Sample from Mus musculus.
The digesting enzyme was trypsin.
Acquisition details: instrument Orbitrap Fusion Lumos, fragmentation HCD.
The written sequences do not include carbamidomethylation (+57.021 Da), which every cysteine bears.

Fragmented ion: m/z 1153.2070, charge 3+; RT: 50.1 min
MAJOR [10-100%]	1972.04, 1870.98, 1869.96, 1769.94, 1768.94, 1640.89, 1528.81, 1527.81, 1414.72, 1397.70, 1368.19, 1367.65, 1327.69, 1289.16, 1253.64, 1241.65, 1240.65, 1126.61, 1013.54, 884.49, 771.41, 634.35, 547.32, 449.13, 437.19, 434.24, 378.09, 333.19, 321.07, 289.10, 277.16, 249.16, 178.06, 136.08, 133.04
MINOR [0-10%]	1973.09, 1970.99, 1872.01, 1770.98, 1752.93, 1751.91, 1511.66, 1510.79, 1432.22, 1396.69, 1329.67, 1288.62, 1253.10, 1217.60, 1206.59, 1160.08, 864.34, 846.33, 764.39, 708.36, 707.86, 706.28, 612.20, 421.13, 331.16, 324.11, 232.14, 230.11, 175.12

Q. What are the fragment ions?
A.
175.12: y1
232.14: y2
333.19: y3
434.24: y4
547.32: y5
634.35: y6
771.41: y7
884.49: y8
1013.54: y9
1126.61: y10
1240.65: y11
1327.69: y12
1414.72: y13
707.86: y13^2+
1527.81: y14
1640.89: y15
1768.94: y16
277.16: b2
437.19: b3
1396.69: y13-H2O
1397.70: y13-NH3
1510.79: y14-NH3
1751.91: y16-NH3
1329.67: y25-H2O^2+
249.16: a2
230.11: internal-TQ
289.10: internal-CGA
321.07: internal-CC
378.09: internal-CCG
133.04: imm. C(cam)
136.08: imm. Y
708.36: y13^2+ isotope
1241.65: y11 isotope
1528.81: y14 isotope
1769.94: y16 isotope

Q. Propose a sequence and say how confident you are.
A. IYCCGAGTAADTDMTTQLISSNLELHSLTTGR [0.99]

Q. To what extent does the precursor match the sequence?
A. That is an error of +0.9 ppm, since the calculated m/z is 1153.2059.

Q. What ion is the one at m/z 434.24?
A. mz=434.24; ion=y4; description=the last 4 residues (TTGR), charge 1+

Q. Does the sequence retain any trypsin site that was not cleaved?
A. No missed sites.

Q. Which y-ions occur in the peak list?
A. y1, y2, y3, y4, y5, y6, y7, y8, y9, y10, y11, y12, y13, y14, y15 and y16.